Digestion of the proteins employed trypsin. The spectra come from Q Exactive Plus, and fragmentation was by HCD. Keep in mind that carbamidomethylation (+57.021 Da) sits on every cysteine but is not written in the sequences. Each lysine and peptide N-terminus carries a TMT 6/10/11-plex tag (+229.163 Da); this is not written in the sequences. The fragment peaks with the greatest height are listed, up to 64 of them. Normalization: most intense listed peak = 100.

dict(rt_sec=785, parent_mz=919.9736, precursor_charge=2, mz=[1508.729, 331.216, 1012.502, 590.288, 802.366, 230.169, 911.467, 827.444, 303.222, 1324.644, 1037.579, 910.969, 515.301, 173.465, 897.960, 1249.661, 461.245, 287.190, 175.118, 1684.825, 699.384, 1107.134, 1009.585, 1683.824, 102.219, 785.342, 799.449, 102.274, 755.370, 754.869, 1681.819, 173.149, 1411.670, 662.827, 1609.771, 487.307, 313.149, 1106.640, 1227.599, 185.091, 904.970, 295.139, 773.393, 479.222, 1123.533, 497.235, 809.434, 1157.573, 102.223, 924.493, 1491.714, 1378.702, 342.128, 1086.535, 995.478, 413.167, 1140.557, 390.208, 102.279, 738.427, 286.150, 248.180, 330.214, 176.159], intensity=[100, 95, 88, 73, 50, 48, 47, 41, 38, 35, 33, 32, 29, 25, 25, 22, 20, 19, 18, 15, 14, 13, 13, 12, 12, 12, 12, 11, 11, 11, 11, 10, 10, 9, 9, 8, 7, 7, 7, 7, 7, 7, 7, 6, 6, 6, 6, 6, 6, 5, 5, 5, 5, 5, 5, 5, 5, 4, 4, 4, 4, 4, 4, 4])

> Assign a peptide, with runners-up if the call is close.
TPSPSQPIPDEASQR, very high

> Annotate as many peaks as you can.
175.118 y1, 185.091 internal-PS, 230.169 tag ion, 286.150 y2-NH3, 295.139 internal-PSQ-H2O, 303.222 a1, 313.149 internal-PSQ, 331.216 b1, 342.128 internal-PDE, 390.208 y3, 413.167 internal-PDEA, 461.245 y4, 487.307 a3, 497.235 internal-PSPSQ, 515.301 b3, 590.288 y5, 662.827 y12++, 699.384 b5, 754.869 y14++, 755.370 y14++ M+1, 785.342 y7-NH3, 799.449 a6, 802.366 y7, 809.434 b6-H2O, 827.444 b6, 910.969 prec-H2O++, 911.467 prec-NH3++, 924.493 b7, 995.478 y9-NH3, 1009.585 a8, 1012.502 y9, 1037.579 b8, 1123.533 y10-NH3, 1140.557 y10, 1227.599 y11, 1249.661 b10, 1324.644 y12, 1378.702 b11, 1411.670 y13, 1491.714 y14-NH3, 1508.729 y14

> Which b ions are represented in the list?
b1, b3, b5, b6, b7, b8, b10 and b11.

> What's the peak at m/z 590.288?
m/z 590.288 is labelled y5, which refers to the last 5 residues (EASQR), charge 1+.